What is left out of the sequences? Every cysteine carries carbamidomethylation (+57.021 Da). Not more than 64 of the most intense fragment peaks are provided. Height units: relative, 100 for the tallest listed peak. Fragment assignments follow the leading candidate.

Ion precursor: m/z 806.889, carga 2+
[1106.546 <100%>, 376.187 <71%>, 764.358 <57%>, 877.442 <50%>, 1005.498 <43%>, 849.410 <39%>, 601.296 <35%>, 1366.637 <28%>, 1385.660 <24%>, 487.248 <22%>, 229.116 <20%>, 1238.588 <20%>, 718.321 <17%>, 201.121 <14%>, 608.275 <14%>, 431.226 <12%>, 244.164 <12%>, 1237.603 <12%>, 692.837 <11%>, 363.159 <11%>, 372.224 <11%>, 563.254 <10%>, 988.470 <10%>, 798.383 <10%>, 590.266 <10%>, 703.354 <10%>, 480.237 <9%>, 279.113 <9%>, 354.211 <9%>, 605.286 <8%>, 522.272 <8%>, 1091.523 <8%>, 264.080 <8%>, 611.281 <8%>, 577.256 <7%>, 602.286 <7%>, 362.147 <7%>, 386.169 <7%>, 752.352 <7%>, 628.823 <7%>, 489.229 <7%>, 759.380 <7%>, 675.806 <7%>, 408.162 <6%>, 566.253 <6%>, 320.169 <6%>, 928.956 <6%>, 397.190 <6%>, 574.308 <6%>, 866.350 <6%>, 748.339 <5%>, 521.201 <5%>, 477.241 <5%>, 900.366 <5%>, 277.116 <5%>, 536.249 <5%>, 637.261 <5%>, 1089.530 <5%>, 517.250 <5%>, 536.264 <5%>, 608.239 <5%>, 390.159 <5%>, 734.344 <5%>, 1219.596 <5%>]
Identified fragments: 244.164 (y2) | 372.224 (y3) | 487.248 (y4) | 601.296 (y5) | 764.358 (y6) | 877.442 (y7) | 1005.498 (y8) | 1106.546 (y9) | 1237.603 (y10) | 692.837 (y11 2+) | 229.116 (b2) | 376.187 (b3) | 608.275 (b5) | 849.410 (b7) | 354.211 (y3-H2O) | 988.470 (y8-NH3) | 1089.530 (y9-NH3) | 1219.596 (y10-H2O) | 1366.637 (y11-H2O) | 748.339 (y12-H2O 2+) | 590.266 (b5-H2O) | 718.321 (b6-H2O) | 201.121 (a2) | 798.383 (parent-NH3 2+) | 277.116 (int(EF)) | 521.201 (int(YNDQ))
Hits:
1) VEFMTQIYNDQPK [firm]
Mods: none | Cleavages seen: 10 of 12 | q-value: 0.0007 | Observed mass: 1611.763 Da | Termini: one end was not made by the enzyme

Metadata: Sample organism: Flavobacterium johnsoniae. Experimental condition: medium: CYE medium. The proteins were cleaved with trypsin. What were the spectra measured on? timsTOF Pro.